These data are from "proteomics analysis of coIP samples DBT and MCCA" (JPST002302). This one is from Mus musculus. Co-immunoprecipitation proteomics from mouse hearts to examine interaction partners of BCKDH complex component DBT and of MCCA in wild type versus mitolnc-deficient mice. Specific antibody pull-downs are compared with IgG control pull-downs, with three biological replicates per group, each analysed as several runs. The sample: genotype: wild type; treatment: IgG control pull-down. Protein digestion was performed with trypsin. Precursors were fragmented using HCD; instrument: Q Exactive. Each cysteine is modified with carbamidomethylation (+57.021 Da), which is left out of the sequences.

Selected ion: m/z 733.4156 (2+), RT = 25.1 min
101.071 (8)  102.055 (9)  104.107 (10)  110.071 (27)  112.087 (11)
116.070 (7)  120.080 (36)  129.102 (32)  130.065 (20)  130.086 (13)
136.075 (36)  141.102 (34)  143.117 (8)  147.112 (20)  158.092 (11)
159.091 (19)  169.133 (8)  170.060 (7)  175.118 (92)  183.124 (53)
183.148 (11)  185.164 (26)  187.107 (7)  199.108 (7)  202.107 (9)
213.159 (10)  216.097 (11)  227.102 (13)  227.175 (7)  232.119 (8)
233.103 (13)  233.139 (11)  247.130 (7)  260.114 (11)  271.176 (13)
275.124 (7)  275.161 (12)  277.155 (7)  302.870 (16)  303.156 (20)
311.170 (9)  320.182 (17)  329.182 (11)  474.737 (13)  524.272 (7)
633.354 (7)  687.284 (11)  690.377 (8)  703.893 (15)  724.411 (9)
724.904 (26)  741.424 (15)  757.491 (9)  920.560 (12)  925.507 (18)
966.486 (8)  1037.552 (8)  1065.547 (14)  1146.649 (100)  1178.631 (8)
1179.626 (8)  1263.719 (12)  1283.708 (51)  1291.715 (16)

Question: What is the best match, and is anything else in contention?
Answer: [Delta:H(2)C(2)]-RHPEYAVSVLLR
ID confidence: strong
Lower-ranked matches: none close

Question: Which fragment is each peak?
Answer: 102.055 imm. E, 110.071 imm. H, 112.087 imm. R-NH3, 136.075 imm. Y, 158.092 y1-NH3+, 175.118 y1+, 183.124 b1+, 185.164 internal-VL-CO, 187.107 internal-VS, 199.108 internal-PE-CO, 213.159 internal-VL, 227.102 internal-PE, 227.175 internal-LL, 271.176 y2-NH3+, 303.156 b2-NH3+, 320.182 b2+, 474.737 b8-H2O++, 524.272 b9-H2O++, 633.354 y11-H2O++, 724.411 p-H2O++, 724.904 p-NH3++, 757.491 y7+, 920.560 y8+, 966.486 b8+, 1037.552 a9+, 1065.547 b9+, 1146.649 y10+, 1178.631 b10+, 1179.626 b10+ M+1, 1263.719 a11+, 1283.708 y11+, 1291.715 b11+

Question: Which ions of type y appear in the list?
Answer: y1, y7, y8, y10 and y11.

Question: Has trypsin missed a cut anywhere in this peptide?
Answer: 1, C-terminal to R1.